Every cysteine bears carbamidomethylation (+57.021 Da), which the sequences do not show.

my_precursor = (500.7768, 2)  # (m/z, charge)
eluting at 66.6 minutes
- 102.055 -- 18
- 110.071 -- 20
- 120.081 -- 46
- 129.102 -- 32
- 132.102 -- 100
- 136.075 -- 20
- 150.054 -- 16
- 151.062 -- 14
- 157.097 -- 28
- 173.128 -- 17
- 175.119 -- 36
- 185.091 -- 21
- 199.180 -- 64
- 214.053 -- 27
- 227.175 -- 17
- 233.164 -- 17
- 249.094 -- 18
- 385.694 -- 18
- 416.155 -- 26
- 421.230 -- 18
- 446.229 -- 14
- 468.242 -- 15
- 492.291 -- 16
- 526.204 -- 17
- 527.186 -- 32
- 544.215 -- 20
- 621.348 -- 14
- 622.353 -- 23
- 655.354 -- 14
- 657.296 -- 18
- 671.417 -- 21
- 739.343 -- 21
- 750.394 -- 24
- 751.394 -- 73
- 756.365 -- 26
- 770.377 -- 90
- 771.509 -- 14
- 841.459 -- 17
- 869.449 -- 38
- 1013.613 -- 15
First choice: LLQHYDVI (99%)
Mods: none
Molecular formula: C47H73N11O13
Error: +0.1 ppm
Backbone bonds with an ion: 5 of 7
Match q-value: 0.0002
Protein match: Amine oxidase domain-containing protein (Mp_1g00700, A0AAF6AK15)
Precursor neutral mass: 999.539 Da
Ions assigned:
y1 132.10
b6 770.38
a2 199.18
b7 869.45
y6-H2O 756.37
int HYD 416.16
int QHYD 544.22
immonium Y 136.08
immonium H 110.07
b6²⁺ 385.69
b2 227.18
a7 841.46
b4 492.29
b5 655.35

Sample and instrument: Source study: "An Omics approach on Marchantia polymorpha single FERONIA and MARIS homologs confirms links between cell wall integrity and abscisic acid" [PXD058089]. The sample comes from Marchantia polymorpha. Sample details: run type: fraction series; material: thallus with rhizoids; pooled conditions: Tak-1, Tak-2, Mpfer-1, Mpmri-1; extract: strong cation exchange fractionation; fraction: SCX fraction 8. The digest was prepared with trypsin. MS/MS on Q Exactive Plus, fragmentation by HCD.